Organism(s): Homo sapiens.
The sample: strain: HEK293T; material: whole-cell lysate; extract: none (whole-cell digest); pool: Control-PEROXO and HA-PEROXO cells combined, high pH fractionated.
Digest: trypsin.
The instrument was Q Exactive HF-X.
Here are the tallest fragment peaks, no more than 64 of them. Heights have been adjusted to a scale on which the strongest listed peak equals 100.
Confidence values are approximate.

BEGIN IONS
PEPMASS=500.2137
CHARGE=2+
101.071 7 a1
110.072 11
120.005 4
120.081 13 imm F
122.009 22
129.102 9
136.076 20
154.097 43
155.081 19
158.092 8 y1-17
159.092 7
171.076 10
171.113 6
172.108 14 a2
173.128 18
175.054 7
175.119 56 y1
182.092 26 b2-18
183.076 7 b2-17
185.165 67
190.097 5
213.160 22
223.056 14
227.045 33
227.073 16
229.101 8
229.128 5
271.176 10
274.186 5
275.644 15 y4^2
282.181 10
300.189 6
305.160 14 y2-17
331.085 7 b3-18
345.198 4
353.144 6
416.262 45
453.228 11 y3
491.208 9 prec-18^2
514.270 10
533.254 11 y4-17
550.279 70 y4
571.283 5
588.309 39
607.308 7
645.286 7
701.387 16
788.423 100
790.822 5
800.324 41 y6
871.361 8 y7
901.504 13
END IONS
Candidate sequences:
#1 QAC(+45.99)TPMFR: 99%
Elemental formula: C41H66N12O11S3
Matched intensity: 33%
Bonds covered: 5 of 7
Protein: Serine hydroxymethyltransferase, mitochondrial (SHMT2, P34897)
Residues: 341-348
Protein's organism: Homo sapiens
Precursor neutral mass: 998.413 Da
Residues whose order the peaks leave open: C3-T4, M6-F7